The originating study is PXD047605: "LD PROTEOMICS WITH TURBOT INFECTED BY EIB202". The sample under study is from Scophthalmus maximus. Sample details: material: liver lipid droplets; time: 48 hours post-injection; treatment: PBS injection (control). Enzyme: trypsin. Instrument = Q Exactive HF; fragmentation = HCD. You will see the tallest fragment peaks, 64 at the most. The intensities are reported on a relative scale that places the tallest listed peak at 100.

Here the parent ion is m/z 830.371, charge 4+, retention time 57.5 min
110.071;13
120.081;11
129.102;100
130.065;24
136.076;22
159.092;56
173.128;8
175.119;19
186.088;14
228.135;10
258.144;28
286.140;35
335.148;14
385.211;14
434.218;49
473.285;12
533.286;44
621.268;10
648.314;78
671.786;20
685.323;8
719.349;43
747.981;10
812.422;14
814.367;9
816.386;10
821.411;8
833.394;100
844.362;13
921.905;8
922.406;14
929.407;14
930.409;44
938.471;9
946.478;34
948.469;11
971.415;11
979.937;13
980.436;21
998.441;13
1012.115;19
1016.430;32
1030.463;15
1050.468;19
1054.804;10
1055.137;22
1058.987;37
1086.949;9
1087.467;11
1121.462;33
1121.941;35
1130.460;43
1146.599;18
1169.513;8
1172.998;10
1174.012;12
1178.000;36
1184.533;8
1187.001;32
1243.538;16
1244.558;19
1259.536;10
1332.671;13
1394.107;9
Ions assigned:
175.119 y1+ +R
335.148 y2+ +C[+57.0215]
434.218 y3+ +V
533.286 y4+ +V
648.314 y5+ +D
719.349 y6+ +A
833.394 y7+ +N
946.478 y8+ +I
1146.599 y10+ +SI
1332.671 y11+ +W
930.409 y15++
979.937 y16++ +V
1030.463 y17++ +T
1058.987 y18++ +G
1054.804 y26+++
286.140 b2+ +[+57.0215]-VE
385.211 b3+ +V
685.323 b5+ +YH
814.367 b6+ +E
929.407 b7+ +D
1016.430 b8+ +S
1259.536 b10+ +WG
1086.949 b17++
1130.460 b18++ +S
1187.001 b19++ +I
1243.538 b20++ +I
921.905 y15-NH3++
971.415 y16-NH3++
1050.468 y18-NH3++
1244.558 y21-NH3++
998.441 b8-H2O+
621.268 b10-H2O++
671.786 b11-H2O++
1121.462 b18-H2O++
1178.000 b19-H2O++
129.102 a1+
258.144 a2+
186.088 int. NA
228.135 int. IN
110.071 H immonium
136.076 Y immonium
159.092 W immonium
922.406 y15-NH3++ isotope
980.436 y16++ isotope
1055.137 y26+++ isotope
Ranking: {"[+57.0215]-VEVYHEDSWGTVC[+57.0215]DDHWSIINADVVC[+57.0215]R": "medium", "VE[+57.0215]VYHEDSWGTVC[+57.0215]DDHWSIINADVVC[+57.0215]R": "very low"}
Positional isomers that this scan does not fully resolve.
Measured neutral mass: 3317.455 Da